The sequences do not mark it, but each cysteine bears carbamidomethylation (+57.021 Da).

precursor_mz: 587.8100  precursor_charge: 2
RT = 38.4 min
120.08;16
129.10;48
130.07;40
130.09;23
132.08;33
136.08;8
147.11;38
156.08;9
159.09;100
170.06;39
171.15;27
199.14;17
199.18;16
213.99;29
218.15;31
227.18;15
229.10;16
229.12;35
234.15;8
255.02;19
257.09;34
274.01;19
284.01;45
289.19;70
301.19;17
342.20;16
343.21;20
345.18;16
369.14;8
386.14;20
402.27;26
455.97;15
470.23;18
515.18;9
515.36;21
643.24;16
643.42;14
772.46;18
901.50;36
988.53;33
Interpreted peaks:
147.11 → y_1 +K
218.15 → y_2 +A
289.19 → y_3 +A
402.27 → y_4 +I
515.36 → y_5 +L
643.42 → y_6 +Q
772.46 → y_7 +E
901.50 → y_8 +E
988.53 → y_9 +S
129.10 → y_1-H2O
130.09 → y_1-NH3
643.24 → b_5-NH3
199.18 → int. LI-CO
227.18 → int. LI
159.09 → immonium W
Call: WSEEQLIAAK, 99%
Calculated monoisotopic mass: 1173.6030 Da | Explained intensity: 49% | Taxon: Homo sapiens | Precursor neutral mass: 1173.605 Da | Stretches of unproven order: none

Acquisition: The biological material was derived from Homo sapiens. Fragmentation by HCD.